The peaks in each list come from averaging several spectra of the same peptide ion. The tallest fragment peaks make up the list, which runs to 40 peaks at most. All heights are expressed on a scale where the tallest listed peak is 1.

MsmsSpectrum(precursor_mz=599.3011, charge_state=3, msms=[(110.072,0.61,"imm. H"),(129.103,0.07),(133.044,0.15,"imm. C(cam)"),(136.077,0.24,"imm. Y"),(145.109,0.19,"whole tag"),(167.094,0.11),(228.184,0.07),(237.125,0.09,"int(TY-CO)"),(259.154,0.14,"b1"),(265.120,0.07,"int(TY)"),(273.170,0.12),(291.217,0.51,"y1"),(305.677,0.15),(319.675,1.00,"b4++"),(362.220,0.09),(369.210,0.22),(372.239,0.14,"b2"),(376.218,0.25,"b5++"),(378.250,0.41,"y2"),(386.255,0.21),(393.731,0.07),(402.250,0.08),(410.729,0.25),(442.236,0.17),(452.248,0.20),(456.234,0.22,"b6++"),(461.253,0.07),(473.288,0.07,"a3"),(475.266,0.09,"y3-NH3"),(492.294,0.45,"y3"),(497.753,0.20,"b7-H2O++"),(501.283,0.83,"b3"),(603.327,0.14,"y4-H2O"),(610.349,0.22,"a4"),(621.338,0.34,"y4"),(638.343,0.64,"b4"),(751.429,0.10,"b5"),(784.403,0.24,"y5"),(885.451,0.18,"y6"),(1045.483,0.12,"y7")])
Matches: {"(itraq4)-NLEHLC(cam)TYENSK(itraq4)": 0.99}
PTMs: an iTRAQ 4-plex tag on the N-terminus, carbamidomethylation on C6 and an iTRAQ 4-plex tag on K12
Chemical formula: C71[13C]6H122N20[15N]2O25S
Calculated monoisotopic mass: 1794.8814 Da
Intensity explained: 80%

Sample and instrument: The material is from Plasmodium falciparum. These are HCD spectra.